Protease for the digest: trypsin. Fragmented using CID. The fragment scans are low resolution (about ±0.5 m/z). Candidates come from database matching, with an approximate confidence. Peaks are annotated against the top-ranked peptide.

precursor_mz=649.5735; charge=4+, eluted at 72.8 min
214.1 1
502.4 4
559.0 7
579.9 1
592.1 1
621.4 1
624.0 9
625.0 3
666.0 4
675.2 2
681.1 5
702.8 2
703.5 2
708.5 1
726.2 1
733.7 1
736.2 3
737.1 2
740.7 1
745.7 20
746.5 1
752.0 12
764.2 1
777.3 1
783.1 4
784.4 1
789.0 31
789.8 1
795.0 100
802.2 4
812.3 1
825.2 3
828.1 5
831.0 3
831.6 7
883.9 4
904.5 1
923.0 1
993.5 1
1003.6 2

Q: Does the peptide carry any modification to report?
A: No modification to report.

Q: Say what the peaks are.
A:
502.4,y8++
559.0,y9++ +I
624.0,y10++ +M
681.1,y11++ +L
745.7,y12++ +E
883.9,y14++ +YI
752.0,y18+++
795.0,y19+++ +E
828.1,y20+++ +V

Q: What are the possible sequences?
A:
#1 NVEEETKYIELMIVNDHLMFK [99%]

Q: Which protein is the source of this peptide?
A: Disintegrin and metalloproteinase domain-containing protein 22 (Adam22, Q9R1V6, Mus musculus), residues 231 to 251; it is shared, with other genes numbering 3.

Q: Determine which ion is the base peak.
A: The peak at m/z 795.0 comes from y19+++, that is, the last 19 residues (EEETKYIELMIVNDHLMFK), charge 3+.